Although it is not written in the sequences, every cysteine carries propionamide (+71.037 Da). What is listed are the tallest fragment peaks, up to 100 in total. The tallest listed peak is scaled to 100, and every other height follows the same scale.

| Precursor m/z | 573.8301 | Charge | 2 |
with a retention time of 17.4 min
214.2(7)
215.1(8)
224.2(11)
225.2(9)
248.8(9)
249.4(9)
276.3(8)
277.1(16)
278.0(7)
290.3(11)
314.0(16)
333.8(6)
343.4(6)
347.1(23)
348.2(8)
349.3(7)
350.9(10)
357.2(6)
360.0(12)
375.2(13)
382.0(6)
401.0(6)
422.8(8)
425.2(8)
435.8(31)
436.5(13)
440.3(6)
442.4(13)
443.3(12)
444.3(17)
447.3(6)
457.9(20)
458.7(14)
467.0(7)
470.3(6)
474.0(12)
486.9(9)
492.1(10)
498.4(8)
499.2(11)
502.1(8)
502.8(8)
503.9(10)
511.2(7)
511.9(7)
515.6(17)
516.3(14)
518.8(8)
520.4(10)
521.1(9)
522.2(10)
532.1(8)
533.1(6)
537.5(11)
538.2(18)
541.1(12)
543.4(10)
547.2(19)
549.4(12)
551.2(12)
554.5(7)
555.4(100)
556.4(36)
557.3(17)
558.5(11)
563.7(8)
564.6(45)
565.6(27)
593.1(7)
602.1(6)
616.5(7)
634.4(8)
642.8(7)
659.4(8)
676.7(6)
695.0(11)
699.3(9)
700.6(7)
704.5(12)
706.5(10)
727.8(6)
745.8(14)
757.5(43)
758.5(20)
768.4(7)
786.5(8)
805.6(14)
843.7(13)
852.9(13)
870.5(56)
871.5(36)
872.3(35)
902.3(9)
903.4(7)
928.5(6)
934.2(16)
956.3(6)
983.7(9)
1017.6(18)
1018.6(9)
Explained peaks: 277.1 -> b2 | 350.9 -> y6²⁺ | 425.2 -> y4-H2O | 435.8 -> y8²⁺ | 447.3 -> b4 | 564.6 -> prec-H2O²⁺ | 757.5 -> y7 | 758.5 -> y7 iso1 | 870.5 -> y8 | 871.5 -> y8 iso1 | 983.7 -> y9
Possible peptides: {"YIIGQEPAKK": "98%"}
PTMs: none
Matched intensity: 21%
Backbone bonds with an ion: 4 of 9
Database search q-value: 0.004
Protein match: ATP-dependent protease ATPase subunit HslU (CPZ25_004790, A0A2A5TG64)
Location: 18-27
Organism: Eubacterium maltosivorans
Precursor neutral mass: 1145.646 Da
Order taken from the database: Q5-K10

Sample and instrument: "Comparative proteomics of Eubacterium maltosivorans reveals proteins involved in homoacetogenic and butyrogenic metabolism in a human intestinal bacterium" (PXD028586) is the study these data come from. The origin of the sample is Eubacterium maltosivorans. Sample conditions: material: cells; time: late exponential phase. The peptides come from proteins digested with trypsin. MS instrument: LTQ Orbitrap | fragmentation: CID. Fragment tolerance: 0.5 m/z.